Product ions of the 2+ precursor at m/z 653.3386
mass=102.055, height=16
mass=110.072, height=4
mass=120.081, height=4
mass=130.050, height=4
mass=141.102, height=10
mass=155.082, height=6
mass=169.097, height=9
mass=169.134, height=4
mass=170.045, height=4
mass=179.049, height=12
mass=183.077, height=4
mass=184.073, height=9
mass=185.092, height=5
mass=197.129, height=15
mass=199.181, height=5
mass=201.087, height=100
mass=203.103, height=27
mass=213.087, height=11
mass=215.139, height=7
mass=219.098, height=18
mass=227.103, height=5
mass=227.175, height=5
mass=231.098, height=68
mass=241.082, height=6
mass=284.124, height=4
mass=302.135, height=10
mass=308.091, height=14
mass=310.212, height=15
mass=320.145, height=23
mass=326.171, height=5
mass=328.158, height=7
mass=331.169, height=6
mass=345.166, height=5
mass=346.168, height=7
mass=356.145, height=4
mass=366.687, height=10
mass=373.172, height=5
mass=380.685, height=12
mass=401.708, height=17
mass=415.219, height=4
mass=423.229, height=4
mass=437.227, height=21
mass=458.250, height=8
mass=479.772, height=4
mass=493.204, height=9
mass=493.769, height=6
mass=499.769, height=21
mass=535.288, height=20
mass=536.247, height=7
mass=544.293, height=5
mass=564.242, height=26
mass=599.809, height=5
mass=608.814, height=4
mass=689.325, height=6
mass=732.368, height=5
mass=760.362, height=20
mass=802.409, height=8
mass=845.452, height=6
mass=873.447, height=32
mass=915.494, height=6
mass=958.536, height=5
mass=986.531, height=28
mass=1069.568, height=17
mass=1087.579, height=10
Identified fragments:
  219.10 y2 +EA
  320.15 y3 +T
  169.10 b2 +AP
  564.24 b5 +EEH
  760.36 b7 +PV
  380.69 b7²⁺
  873.45 b8 +L
  437.23 b8²⁺
  986.53 b9 +L
  493.77 b9²⁺
  1087.58 b10 +T
  544.29 b10²⁺
  608.81 b11²⁺ +E
  201.09 y2-H2O
  302.14 y3-H2O
  415.22 y4-H2O
  1069.57 b10-H2O
  535.29 b10-H2O²⁺
  599.81 b11-H2O²⁺
  141.10 a2
  536.25 a5
  732.37 a7
  845.45 a8
  958.54 a9
  169.13 internal PV-CO
  197.13 internal PV
  199.18 internal LL-CO
  203.10 internal TE-CO
  213.09 internal TE-H2O
  215.14 internal LT
  227.10 internal PE
  227.18 internal LL
  231.10 internal TE
  310.21 internal PVL
  356.15 internal PEE
  493.20 internal PEEH
  689.33 internal PEEHPV
  102.06 immonium E
  110.07 immonium H
Likeliest peptide: APEEHPVLLTEA
Assignment confidence: 0.85
Also possible: APDEHPILLTEA, probability 0.10
Another sequence also explains some of the peaks.
Calculated monoisotopic mass: 1304.6612 Da
Precursor error: +1.1 ppm
Intensity explained: 76%
Bond coverage: 7 of 11
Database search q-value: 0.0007
Measured neutral mass: 1304.663 Da

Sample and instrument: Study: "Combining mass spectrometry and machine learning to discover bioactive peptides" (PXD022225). Source organism: Mus musculus. The peptides under study were measured in the absence of a protease digestion step. Method used for fragmentation: HCD.